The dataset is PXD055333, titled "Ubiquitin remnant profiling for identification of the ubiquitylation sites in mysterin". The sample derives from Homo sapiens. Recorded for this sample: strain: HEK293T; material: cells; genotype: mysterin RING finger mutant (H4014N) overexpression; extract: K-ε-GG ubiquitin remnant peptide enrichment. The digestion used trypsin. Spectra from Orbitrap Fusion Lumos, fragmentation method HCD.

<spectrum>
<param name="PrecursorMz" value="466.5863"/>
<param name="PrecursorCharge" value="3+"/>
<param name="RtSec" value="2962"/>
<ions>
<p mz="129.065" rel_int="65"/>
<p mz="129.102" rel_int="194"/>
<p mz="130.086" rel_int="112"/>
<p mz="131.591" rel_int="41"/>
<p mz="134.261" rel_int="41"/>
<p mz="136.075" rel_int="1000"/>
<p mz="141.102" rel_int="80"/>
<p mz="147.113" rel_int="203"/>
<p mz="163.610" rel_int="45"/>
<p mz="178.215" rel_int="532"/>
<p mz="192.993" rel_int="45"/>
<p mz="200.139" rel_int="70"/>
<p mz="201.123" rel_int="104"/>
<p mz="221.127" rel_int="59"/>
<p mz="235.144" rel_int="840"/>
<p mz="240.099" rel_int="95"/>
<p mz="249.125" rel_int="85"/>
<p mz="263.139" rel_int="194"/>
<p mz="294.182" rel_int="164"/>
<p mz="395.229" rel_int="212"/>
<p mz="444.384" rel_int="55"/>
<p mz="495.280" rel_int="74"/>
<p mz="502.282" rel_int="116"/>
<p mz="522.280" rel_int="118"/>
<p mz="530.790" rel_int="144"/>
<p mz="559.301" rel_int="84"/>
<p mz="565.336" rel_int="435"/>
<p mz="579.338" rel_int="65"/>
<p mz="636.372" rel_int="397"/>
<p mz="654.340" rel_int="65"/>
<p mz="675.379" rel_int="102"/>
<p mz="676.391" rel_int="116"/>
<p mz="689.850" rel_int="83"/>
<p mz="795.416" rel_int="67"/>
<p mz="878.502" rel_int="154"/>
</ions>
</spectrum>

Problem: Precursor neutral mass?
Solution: The neutral mass is 1396.737 Da, from (m/z − 1.00728) × 3.

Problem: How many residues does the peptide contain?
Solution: Length: 11 residues.

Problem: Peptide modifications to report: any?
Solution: Yes, the following: a diglycine remnant of ubiquitin on K5.

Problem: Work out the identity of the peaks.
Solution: y1 +K at 147.113; y2 +F at 294.182; y3 +T at 395.229; y5 +GI at 565.336; y6 +A at 636.372; y7 +K(gg) at 878.502; b2 +YV at 263.139; y1-18 at 129.102; y1-17 at 130.086; y8-17^2 at 495.280; y9-18^2 at 559.301; a2 at 235.144; internal AG at 129.065; internal TF-28 at 221.127; internal TF at 249.125; imm(Y) at 136.075

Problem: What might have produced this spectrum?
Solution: YVEQK(gg)AGITFK (secure)

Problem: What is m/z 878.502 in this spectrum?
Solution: m/z: 878.502 | Ion: y7 | Description: the last 7 residues (KAGITFK), charge 1+